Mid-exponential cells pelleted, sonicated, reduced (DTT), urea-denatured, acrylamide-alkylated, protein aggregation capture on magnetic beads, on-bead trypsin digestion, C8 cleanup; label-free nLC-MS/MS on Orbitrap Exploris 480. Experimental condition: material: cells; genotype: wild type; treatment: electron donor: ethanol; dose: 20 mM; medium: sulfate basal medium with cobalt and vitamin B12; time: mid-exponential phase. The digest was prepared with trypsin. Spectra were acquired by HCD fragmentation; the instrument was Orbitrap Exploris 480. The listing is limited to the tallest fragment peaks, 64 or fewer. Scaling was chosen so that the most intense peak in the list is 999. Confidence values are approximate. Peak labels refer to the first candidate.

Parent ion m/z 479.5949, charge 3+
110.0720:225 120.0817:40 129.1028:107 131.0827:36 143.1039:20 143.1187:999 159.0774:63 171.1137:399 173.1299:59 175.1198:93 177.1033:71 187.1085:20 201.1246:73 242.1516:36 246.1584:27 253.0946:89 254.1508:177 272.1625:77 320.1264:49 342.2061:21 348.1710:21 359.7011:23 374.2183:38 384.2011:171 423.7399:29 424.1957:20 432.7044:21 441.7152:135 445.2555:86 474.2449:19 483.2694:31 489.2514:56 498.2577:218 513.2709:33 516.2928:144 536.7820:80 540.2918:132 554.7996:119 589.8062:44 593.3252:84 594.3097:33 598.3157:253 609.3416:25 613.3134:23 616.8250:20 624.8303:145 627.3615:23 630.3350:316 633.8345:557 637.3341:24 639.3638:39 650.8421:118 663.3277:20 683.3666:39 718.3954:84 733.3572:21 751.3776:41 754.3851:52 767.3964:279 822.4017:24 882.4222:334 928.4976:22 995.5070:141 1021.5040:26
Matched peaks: 110.07 is immonium H; 131.08 is int. AS-28; 143.12 is a2; 159.08 is int. AS; 171.11 is b2; 173.13 is int. SL-28; 175.12 is y1; 201.12 is int. SL; 242.15 is b3; 246.16 is y2; 253.09 is int. DH; 254.15 is int. ASL-18; 272.16 is int. ASL; 342.21 is int. LLD; 374.22 is y3; 384.20 is y7(2+); 441.72 is y8(2+); 445.26 is y4; 489.25 is y9-18(2+); 498.26 is y9(2+); 516.29 is y5; 554.80 is y10(2+); 589.81 is y11-17(2+); 598.32 is y11(2+); 613.31 is y6-17; 624.83 is y12-18(2+); 630.34 is y6; 633.83 is y12(2+); 683.37 is y13(2+); 767.40 is y7; 882.42 is y8; 995.51 is y9
Assignment: AVASLLDHNAAQAR
Match probability: 0.99
Modifications: none; Calculated monoisotopic mass: 1435.7532 Da; Intensity explained: 80%; Bonds covered: 13 of 13; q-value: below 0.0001; Source protein: Phosphate-specific transport system accessory protein PhoU (phoU, A0A4P6HNI4); Location: 30-43; Measured neutral mass: 1435.763 Da